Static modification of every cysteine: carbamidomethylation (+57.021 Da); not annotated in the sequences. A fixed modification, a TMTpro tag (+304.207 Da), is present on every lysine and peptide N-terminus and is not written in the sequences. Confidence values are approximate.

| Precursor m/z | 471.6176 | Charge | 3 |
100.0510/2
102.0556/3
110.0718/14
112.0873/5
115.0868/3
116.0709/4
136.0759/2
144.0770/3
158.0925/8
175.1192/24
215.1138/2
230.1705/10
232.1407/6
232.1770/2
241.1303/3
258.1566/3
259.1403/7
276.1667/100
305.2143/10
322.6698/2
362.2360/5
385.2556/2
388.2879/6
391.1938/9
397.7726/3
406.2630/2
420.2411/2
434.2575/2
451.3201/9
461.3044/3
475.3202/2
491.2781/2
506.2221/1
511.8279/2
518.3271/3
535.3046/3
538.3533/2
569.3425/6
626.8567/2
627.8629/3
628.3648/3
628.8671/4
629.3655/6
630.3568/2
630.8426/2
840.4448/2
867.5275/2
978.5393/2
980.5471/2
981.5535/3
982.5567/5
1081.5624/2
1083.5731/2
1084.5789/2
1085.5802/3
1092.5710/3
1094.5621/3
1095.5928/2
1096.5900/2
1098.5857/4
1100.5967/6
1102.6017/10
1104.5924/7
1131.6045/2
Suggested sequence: GKIDDTR (0.98)
Modified residues: only the fixed ones
Error: +2.1 ppm
Intensity explained: 51%
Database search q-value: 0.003
Order taken from the database: none
Fragment annotation: 276.1667 is y2; 175.1192 is y1; 305.2143 is cleaved tag; 391.1938 is y3; 158.0925 is y1-NH3; 259.1403 is y2-NH3; 569.3425 is b5++; 112.0873 is immonium R-NH3; 362.2360 is b1; 397.7726 is b2++; 258.1566 is y2-H2O; 511.8279 is b4++; 506.2221 is y4

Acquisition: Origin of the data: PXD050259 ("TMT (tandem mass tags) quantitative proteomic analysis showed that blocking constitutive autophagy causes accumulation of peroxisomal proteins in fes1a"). Source species: Arabidopsis thaliana. The digest was prepared with trypsin. Spectra from Q Exactive HF, fragmentation method HCD.